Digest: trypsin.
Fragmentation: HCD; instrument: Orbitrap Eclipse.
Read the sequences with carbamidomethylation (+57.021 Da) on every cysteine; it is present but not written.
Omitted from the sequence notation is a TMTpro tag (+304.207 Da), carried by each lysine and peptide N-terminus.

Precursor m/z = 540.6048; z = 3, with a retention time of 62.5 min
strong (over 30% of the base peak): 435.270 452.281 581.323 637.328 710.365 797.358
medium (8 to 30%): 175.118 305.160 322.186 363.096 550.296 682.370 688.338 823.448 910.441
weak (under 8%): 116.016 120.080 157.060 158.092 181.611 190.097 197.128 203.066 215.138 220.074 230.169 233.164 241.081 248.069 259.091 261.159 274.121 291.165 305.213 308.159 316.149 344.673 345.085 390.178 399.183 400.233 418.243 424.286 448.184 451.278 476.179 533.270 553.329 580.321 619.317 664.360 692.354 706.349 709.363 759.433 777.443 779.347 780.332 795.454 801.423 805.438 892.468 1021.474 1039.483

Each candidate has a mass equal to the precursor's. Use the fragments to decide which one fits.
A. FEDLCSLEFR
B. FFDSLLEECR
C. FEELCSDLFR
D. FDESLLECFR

C (FEELCSDLFR). Series b and y, matched ions: 5 for A, 4 for B, 13 for C and 3 for D.

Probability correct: 99%
Fragment ions: [(710.365, "b3"), (797.358, "y6"), (637.328, "y5"), (581.323, "b2"), (435.270, "y3"), (452.281, "b1"), (823.448, "b4"), (550.296, "y4"), (682.370, "a3"), (175.118, "y1"), (910.441, "y7"), (322.186, "y2"), (363.096, "int. CSD"), (305.160, "y2-17"), (424.286, "a1"), (305.213, "tag ion"), (553.329, "a2"), (780.332, "y6-17"), (795.454, "a4"), (692.354, "b3-18"), (120.080, "immonium F"), (779.347, "y6-18"), (399.183, "y6(2+)"), (241.081, "int. EE-18"), (316.149, "int. SDL"), (805.438, "b4-18"), (158.092, "y1-17"), (345.085, "int. CSD-18"), (619.317, "y5-18"), (418.243, "y3-17"), (233.164, "int. LF-28"), (390.178, "y6-18(2+)"), (476.179, "int. LCSD"), (1039.483, "y8"), (533.270, "y4-17"), (220.074, "int. CS-28"), (248.069, "int. CS"), (203.066, "int. SD"), (274.121, "int. LC"), (259.091, "int. EE"), (1021.474, "y8-18"), (261.159, "int. LF")]